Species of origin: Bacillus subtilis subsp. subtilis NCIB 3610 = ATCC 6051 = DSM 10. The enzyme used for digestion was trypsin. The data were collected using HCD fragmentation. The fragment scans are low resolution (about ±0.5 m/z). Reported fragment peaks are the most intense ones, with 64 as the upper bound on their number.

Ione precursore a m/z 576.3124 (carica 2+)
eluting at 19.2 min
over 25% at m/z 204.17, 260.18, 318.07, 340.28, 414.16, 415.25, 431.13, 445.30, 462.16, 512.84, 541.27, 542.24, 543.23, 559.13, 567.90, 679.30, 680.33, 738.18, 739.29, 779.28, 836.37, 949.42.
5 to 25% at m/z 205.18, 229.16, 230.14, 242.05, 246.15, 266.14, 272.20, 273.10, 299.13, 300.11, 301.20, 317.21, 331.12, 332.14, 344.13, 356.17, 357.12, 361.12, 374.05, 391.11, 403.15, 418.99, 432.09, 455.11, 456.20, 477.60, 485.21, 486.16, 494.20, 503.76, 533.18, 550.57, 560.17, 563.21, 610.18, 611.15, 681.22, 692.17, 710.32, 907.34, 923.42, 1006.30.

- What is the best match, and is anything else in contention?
  AGTSGVHGAPLGK (near certain, 99%)

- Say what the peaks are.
  m/z 204.17: y2+
m/z 230.14: b3+
m/z 299.13: y3-H2O+ or b4-H2O+
m/z 317.21: y3+ or b4+
m/z 340.28: y7++
m/z 356.17: b5-H2O+
m/z 374.05: b5+
m/z 414.16: y4+
m/z 455.11: b6-H2O+
m/z 462.16: y10++
m/z 485.21: y5+
m/z 541.27: y12++
m/z 542.24: y6+
m/z 610.18: b7+
m/z 679.30: y7+
m/z 710.32: a9+
m/z 738.18: b9+

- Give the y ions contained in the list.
  y2, y4, y5, y6, y7, y10 and y12.

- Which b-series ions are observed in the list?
  b3, b5, b7 and b9.

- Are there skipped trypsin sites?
  Missed cleavages: none.

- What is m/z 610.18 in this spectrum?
  It is b7+ at m/z 610.18: the first 7 residues (AGTSGVH), charge 1+.